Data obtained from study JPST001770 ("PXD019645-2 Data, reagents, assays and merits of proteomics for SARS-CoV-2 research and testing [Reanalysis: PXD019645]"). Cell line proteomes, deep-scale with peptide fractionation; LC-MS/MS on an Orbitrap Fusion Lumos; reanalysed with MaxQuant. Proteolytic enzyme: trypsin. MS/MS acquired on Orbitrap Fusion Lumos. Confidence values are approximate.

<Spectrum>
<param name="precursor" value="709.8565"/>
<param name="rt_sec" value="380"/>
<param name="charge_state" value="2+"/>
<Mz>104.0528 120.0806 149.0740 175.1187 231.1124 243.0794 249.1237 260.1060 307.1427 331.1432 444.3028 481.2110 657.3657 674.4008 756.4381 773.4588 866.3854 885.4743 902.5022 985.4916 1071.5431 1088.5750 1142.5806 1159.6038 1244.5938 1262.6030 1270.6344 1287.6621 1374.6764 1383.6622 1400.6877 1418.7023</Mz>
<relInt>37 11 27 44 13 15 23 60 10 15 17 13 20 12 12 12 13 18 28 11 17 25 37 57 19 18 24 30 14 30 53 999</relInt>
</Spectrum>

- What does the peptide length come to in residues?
  Its length is 12 residues.

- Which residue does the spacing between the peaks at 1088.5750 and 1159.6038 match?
  The difference is 71.0288, which corresponds to alanine (A), residue mass 71.0371.

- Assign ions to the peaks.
  175.1187: y1
444.3028: y3
773.4588: y6
902.5022: y7
1088.5750: y9
1159.6038: y10
1287.6621: y11
260.1060: b2
331.1432: b3
1244.5938: b11
657.3657: y5-NH3
756.4381: y6-NH3
885.4743: y7-NH3
1071.5431: y9-NH3
1142.5806: y10-NH3
1270.6344: y11-NH3
243.0794: b2-NH3
1418.7023: precursor
104.0528: imm(M)

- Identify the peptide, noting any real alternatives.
  MQAGEEVTELRR
Match confidence: very strong
Competing matches: none

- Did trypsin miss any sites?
  The chain stayed uncut after R11, which makes 1.

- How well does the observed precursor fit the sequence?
  m/z calculated: 709.8565. Resulting error: +0.1 ppm.

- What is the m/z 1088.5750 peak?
  m/z 1088.5750 represents y9, namely the last 9 residues (GEEVTELRR), charge 1+.